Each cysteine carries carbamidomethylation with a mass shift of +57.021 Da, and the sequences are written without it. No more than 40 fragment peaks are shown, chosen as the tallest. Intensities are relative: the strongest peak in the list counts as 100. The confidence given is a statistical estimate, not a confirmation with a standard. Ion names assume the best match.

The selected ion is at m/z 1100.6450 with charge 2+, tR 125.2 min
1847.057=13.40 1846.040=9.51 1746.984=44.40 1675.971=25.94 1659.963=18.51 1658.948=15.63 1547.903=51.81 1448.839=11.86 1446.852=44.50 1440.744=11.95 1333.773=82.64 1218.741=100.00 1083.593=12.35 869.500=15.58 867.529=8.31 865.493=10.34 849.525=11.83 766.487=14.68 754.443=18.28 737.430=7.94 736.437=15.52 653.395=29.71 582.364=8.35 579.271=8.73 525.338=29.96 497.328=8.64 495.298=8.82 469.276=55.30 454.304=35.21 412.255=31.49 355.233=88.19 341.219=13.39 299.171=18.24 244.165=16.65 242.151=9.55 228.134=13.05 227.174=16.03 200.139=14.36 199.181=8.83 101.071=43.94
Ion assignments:
Q immonium: 101.071
a2: 199.181
int QV-CO: 200.139
b2: 227.174
int QV: 228.134
int LQ: 242.151
y2: 244.165
int QVA: 299.171
int LQV: 341.219
b3: 355.233
y4: 412.255
b4: 454.304
y5: 469.276
b5: 525.338
y6: 582.364
b6: 653.395
b7-H2O: 736.437
b7: 754.443
y8: 766.487
b8-H2O: 849.525
y17-NH3^2+: 865.493
b8: 867.529
y12: 1218.741
y13: 1333.773
y14: 1446.852
b14: 1547.903
y16-NH3: 1658.948
y16-NH3 isotope: 1659.963
y16: 1675.971
y17: 1746.984
Sequence: LLQVAQTIDPEIILAIGPAPK - about even or LLQVAQTIDPELILAIGPAPK - about even
I/L variants: identical fragment masses.
Neutral mass: 2199.275 Da

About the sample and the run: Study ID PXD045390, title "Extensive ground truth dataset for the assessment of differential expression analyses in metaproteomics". The protease used was trypsin. Run on Orbitrap Exploris 480, fragmented with HCD.